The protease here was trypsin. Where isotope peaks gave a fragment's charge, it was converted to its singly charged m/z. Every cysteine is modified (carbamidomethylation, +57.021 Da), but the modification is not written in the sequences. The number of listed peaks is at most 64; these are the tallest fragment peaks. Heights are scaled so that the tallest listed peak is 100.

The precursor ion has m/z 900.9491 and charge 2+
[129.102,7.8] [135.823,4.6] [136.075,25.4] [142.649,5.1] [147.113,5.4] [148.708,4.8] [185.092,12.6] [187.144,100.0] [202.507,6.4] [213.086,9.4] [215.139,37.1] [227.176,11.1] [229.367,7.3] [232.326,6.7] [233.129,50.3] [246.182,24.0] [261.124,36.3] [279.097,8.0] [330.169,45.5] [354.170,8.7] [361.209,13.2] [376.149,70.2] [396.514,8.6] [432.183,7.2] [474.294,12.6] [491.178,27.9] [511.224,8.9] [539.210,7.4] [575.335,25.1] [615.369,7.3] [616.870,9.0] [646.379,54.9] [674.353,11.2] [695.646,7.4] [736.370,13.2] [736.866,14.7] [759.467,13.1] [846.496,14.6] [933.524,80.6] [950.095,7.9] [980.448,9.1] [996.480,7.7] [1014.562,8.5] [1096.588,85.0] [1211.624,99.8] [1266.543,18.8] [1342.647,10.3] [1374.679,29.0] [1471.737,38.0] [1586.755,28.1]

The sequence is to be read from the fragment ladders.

The uncharged mass of the precursor at m/z 900.9491 (2+) is 1799.884 Da.

y series read C-terminus first; origin at water plus a proton (19.018):
y1 147.113: +128.095 = K
y2 246.182: +99.069 = V
y3 361.209: +115.027 = D
y4 474.294: +113.085 = L/I
y5 575.335: +101.041 = T
y6 646.379: +71.044 = A
y7 759.467: +113.088 = L/I
y8 846.496: +87.029 = S
y9 933.524: +87.028 = S
y10 1096.588: +163.064 = Y
y11 1211.624: +115.036 = D
y12 1374.679: +163.055 = Y
y13 1471.737: +97.058 = P
y14 1586.755: +115.018 = D
Mass difference, last y ion to MH+: 214.14 = a gap, perhaps L/I + T

We read the b series from the N-terminus, starting from a proton (1.007):
b2 215.139: +214.132 = a gap, perhaps L/I + T
b3 330.169: +115.030 = D

That gives [214.132]DPYDYSSLATLDVK; these steps do not settle the rest. Leu and Ile weigh the same, so both are written L.

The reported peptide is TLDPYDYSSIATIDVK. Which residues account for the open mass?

214.132 Da is TL, whose residues add up to 214.132.
The whole peptide comes to 1799.883 Da, against 1799.884 measured.

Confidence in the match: 0.99
Labelled peaks:
129.102: y1-H2O
136.075: imm Y
147.113: y1
185.092: internal DP-CO
187.144: a2
213.086: internal DP
215.139: b2
233.129: internal PY-CO
246.182: y2
261.124: internal PY
279.097: internal YD
330.169: b3
361.209: y3
376.149: internal DPY
474.294: y4
491.178: internal DPYD
575.335: y5
646.379: y6
736.370: y13++
736.866: y13++ isotope
759.467: y7
846.496: y8
933.524: y9
1096.588: y10
1211.624: y11
1374.679: y12
1471.737: y13
1586.755: y14